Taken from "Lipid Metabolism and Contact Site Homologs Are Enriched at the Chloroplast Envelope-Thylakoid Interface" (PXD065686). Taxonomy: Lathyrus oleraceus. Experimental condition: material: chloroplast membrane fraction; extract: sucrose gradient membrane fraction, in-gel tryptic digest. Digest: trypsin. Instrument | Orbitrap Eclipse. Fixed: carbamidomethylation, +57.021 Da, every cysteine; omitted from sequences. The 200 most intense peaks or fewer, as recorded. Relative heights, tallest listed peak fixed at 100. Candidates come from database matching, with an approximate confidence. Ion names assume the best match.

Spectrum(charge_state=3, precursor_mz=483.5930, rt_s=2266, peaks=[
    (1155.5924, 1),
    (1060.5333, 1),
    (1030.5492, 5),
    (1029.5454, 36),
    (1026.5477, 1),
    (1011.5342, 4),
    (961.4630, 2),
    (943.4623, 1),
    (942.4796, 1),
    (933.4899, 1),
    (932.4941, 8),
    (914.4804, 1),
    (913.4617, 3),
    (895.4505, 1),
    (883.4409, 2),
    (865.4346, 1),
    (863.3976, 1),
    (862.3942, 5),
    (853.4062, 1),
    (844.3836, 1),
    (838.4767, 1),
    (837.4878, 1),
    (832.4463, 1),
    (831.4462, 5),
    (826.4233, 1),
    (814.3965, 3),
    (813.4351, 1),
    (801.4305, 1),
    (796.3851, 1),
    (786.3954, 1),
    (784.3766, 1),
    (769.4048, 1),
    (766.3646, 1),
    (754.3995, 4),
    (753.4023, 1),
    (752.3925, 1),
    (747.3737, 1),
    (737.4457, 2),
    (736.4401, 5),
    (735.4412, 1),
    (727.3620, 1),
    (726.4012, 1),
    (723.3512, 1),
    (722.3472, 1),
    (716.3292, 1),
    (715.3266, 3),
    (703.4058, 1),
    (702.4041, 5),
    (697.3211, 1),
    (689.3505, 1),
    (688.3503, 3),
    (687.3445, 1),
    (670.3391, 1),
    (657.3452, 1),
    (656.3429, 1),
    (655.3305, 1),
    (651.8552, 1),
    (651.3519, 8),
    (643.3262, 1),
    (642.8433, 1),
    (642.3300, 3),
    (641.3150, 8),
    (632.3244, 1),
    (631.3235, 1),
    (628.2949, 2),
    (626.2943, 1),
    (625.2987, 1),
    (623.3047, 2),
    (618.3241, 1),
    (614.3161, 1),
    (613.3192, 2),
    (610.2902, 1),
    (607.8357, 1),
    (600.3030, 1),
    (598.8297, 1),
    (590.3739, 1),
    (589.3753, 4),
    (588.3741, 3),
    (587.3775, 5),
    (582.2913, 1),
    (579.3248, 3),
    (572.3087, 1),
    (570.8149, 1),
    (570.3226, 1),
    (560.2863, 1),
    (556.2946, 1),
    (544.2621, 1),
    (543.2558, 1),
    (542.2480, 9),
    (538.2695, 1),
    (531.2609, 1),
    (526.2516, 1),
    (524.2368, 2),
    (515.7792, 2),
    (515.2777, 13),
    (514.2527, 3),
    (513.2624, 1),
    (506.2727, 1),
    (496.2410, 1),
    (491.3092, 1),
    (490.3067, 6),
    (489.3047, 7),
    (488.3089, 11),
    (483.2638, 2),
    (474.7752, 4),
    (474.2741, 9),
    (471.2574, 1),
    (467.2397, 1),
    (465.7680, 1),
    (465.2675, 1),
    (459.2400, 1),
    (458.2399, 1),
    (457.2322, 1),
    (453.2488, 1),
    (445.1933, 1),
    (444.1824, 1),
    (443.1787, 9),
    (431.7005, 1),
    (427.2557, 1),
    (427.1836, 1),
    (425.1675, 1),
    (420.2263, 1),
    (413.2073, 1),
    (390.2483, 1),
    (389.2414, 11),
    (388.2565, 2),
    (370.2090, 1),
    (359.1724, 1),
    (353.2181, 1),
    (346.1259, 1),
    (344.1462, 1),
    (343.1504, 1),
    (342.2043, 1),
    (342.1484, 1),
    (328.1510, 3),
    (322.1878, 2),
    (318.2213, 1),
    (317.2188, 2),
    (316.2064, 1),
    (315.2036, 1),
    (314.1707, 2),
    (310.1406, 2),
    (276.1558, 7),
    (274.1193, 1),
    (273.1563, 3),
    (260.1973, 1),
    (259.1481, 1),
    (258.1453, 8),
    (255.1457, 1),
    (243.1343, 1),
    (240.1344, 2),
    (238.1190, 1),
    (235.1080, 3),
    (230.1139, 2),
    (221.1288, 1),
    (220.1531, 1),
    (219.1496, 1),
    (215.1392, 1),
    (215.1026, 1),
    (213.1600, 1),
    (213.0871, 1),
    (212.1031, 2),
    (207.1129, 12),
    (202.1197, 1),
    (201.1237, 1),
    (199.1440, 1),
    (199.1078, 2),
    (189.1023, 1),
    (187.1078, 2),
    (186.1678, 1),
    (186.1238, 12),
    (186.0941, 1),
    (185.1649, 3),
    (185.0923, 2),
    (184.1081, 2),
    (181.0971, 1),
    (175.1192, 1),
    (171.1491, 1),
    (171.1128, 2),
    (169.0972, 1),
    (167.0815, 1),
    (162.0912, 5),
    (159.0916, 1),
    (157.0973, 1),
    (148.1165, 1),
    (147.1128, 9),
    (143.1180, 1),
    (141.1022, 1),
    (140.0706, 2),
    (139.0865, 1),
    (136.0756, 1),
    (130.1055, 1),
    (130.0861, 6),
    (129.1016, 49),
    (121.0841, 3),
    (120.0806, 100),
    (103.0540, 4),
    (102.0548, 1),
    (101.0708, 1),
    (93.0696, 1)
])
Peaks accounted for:
147.11: y1
276.16: y2
389.24: y3
488.31: y4
587.38: y5
702.40: y6
831.45: y7
932.49: y8
1029.55: y9
515.28: y9^2
579.32: y10^2
607.84: y11^2
651.35: y12^2
235.11: b2
420.23: b4
618.32: b6
747.37: b7
862.39: b8
431.70: b8^2
961.46: b9
1060.53: b10
129.10: y1-18
130.09: y1-17
258.15: y2-18
813.44: y7-18
914.48: y8-18
458.24: y8-17^2
1011.53: y9-18
506.27: y9-18^2
570.32: y10-18^2
570.81: y10-17^2
598.83: y11-18^2
642.84: y12-17^2
274.12: b3-18
844.38: b8-18
207.11: a2
171.11: int. PT-28
171.15: int. VV-28
181.10: int. PT-18
185.16: int. VL-28
186.12: int. GK
187.11: int. DV-28
199.11: int. PT
199.14: int. VV
213.16: int. VL
215.10: int. DV
215.14: int. LE-28
243.13: int. LE
255.15: int. SGK-18
273.16: int. SGK
310.14: int. PTE-18
314.17: int. DVV
328.15: int. PTE
342.20: int. VLE
344.15: int. EDV
346.13: int. TED
370.21: int. SGKP
427.26: int. DVVL
443.18: int. PTED
445.19: int. TEDV
542.25: int. PTEDV
641.32: int. PTEDVV
102.05: immonium E
120.08: immonium F
121.08: immonium F+i
130.11: y1-18+i
148.12: y1+i
186.17: int. VL-28+i
259.15: y2-18+i
390.25: y3+i
444.18: int. PTED+i
515.78: y9^2+i
543.26: int. PTEDV+i
651.86: y12^2+i
703.41: y6+i
832.45: y7+i
863.40: b8+i
933.49: y8+i
1030.55: y9+i
Putative peptide: FSGKPTEDVVLEK (near certain, 99%)
Modified residues: none
Molecular formula: C65H105N15O22
Theoretical neutral mass: 1447.7559 Da
Share of listed intensity explained: 72%
Backbone bonds with an ion: 12 of 12
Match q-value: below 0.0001
From protein: SOUL heme-binding family protein (KIW84_010657, A0A9D5BA31)
Probably co-isolated: QTFVTAGIK, charge 2, m/z 482.78; its peaks: b2 230.11, y2 260.20, y3 317.22, y4 388.26, y5 489.30, y6 588.37, y7 735.44